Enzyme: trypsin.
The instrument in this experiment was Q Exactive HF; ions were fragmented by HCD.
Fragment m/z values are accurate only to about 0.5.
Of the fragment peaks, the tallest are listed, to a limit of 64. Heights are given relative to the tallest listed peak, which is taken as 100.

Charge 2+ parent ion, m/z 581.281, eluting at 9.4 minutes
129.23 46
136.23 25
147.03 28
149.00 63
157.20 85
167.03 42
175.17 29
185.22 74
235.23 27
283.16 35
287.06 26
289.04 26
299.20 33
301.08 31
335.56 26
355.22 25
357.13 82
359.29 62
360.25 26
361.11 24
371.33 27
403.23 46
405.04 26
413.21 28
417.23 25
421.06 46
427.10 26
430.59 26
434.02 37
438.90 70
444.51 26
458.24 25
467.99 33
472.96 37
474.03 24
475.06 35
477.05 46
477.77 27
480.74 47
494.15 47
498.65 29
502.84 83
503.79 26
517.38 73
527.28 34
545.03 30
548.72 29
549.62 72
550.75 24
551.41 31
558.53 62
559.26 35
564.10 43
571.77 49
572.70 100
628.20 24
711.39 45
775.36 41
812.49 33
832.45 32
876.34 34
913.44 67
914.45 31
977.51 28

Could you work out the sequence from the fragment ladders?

At charge 2+, a precursor m/z of 581.281 gives a neutral mass of 1160.547 Da.

Starting from water plus a proton (19.018), the y series reads from the C-terminus:
y1 147.03: +128.01 = K/Q
y3 413.21: +266.18 = possibly E + H
y4 527.28: +114.07 = N
y5 628.20: +100.92 = T
y6 775.36: +147.16 = a gap consistent with F, or M(+15.99)
y7 876.34: +100.98 = T
y8 977.51: +101.17 = T
Step from the final y ion to the whole peptide (MH+): 184.04 = possibly A + L/I, or P + S

These steps get as far as <184.04>TT<147.16>TN<266.18>(K/Q), leaving the gaps open.

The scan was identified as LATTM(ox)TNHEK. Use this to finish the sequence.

184.04 = LA (calculated 184.121)
147.16 = M(ox) (calculated 147.035)
266.18 = HE (calculated 266.102)
Calculated mass 1160.550 Da; observed 1160.547 Da.

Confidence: 0.99
Assigned peaks:
147.03 y1+
157.20 a2+
167.03 b2-H2O+
185.22 b2+
413.21 y3+
438.90 y7++
527.28 y4+
572.70 precursor-H2O++
628.20 y5+
775.36 y6+
876.34 y7+
977.51 y8+